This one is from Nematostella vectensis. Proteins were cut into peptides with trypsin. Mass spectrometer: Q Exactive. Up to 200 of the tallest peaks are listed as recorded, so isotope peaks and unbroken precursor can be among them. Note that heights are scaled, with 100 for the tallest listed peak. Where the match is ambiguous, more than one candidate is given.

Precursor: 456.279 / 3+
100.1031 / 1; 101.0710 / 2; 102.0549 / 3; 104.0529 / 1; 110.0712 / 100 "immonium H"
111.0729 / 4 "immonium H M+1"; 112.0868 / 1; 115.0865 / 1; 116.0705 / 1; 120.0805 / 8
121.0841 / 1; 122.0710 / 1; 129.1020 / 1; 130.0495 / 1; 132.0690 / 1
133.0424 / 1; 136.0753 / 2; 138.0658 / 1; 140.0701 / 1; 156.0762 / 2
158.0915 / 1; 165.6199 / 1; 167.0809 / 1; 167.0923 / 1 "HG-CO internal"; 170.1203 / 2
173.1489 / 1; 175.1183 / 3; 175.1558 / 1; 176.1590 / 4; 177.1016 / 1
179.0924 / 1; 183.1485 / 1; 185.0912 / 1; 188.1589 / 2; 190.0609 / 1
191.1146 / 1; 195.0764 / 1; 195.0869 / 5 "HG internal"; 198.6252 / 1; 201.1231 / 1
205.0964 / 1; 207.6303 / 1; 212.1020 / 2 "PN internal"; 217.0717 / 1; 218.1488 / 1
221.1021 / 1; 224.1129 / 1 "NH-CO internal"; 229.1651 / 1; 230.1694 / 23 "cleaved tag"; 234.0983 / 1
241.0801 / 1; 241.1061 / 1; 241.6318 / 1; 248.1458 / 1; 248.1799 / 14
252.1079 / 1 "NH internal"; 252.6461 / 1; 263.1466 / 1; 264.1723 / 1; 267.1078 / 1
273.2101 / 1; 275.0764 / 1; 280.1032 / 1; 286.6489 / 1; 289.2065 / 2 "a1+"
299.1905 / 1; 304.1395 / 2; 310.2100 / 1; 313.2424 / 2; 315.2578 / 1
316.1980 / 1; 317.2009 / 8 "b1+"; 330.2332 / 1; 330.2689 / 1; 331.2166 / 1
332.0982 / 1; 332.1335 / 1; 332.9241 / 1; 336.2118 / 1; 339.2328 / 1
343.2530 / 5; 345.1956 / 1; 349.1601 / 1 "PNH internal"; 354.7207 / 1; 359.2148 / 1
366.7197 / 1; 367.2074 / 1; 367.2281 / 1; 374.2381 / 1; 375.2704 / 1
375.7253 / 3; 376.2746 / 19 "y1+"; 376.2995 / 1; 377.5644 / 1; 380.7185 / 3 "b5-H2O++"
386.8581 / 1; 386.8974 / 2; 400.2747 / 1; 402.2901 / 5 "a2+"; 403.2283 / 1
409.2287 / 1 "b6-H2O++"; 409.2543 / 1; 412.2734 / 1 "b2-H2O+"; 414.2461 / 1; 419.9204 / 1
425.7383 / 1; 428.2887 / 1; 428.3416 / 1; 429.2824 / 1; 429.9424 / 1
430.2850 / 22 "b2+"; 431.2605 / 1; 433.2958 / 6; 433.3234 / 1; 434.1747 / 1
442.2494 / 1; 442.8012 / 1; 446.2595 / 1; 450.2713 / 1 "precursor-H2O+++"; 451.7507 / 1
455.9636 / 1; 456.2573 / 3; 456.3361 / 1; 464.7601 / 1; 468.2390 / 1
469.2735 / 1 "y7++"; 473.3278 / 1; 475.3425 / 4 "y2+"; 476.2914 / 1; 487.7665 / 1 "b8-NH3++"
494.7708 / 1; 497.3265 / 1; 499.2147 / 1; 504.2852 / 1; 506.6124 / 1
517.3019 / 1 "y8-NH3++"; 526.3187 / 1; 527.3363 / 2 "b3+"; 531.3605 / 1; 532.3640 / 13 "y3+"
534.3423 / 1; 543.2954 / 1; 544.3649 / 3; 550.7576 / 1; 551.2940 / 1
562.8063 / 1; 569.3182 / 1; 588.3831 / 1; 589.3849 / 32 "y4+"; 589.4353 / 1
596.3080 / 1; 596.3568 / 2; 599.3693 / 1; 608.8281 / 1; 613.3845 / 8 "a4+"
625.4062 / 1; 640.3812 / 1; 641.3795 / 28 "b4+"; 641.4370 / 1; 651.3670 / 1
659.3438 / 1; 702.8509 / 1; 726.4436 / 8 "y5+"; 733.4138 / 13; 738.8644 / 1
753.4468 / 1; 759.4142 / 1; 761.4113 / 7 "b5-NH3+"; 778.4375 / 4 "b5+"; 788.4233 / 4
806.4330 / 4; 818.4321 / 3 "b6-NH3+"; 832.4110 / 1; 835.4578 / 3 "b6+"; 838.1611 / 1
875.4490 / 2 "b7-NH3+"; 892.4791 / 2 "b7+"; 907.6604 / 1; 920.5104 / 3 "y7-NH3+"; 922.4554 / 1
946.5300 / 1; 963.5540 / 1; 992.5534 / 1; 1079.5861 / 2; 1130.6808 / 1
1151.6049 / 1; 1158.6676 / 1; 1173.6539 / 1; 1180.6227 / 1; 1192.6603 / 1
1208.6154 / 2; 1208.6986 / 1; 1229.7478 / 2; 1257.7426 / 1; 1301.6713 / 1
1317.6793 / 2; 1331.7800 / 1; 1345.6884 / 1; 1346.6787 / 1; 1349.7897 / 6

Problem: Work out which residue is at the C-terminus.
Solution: K (lysine).

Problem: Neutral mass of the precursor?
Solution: Applying (m/z − 1.00728) × 3 yields 1365.815 Da.

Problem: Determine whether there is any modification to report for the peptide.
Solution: Yes, namely a TMT 6/10/11-plex tag on the N-terminus and a TMT 6/10/11-plex tag on K9.

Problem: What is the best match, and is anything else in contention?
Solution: [TMT6plex]-SLPNHGGVK[TMT6plex]
Posterior probability: 99%
Other contenders: none close

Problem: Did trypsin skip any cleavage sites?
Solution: No site was missed.

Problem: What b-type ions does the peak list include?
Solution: b1, b2, b3, b4, b5, b6 and b7.

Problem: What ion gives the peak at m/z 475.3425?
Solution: At m/z 475.3425: y2+, corresponding to the last 2 residues (VK), charge 1+.

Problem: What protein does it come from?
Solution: SSD domain-containing protein (NEMVEDRAFT_v1g94637, A7RVB1), residues 172 to 180.